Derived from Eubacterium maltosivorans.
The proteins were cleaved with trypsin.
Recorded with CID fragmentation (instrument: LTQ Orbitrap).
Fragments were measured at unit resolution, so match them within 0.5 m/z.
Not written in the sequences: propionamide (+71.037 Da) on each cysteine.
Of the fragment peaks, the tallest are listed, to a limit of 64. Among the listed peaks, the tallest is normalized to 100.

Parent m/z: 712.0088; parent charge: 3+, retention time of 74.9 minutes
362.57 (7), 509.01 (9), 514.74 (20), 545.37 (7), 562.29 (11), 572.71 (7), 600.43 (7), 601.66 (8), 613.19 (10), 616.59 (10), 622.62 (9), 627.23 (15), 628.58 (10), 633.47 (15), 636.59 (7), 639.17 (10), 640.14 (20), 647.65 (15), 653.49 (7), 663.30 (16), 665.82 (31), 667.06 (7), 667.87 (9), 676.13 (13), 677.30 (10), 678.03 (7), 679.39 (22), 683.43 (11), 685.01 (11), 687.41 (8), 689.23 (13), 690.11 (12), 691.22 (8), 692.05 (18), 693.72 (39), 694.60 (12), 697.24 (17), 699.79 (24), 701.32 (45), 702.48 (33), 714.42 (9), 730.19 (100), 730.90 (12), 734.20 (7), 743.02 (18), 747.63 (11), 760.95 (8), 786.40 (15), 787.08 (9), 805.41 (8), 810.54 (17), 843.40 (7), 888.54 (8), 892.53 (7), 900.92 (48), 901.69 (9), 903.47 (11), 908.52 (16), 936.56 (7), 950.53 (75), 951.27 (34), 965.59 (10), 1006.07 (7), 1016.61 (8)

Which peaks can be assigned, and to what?
y9+ 1016.61, y9++ 509.01, y12++ +QDA 665.82, y13++ +A 701.32, y14++ +G 730.19, y17++ +DNL 900.92, y18++ +V 950.53, b6+ 676.13, b5-H2O+ 545.37, b15-H2O++ 743.02, y15++ or b8-H2O+ 786.40

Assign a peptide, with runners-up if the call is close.
SFVDNLGAQDAGVEVDERGR (confident, 99%)

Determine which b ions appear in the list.
b6.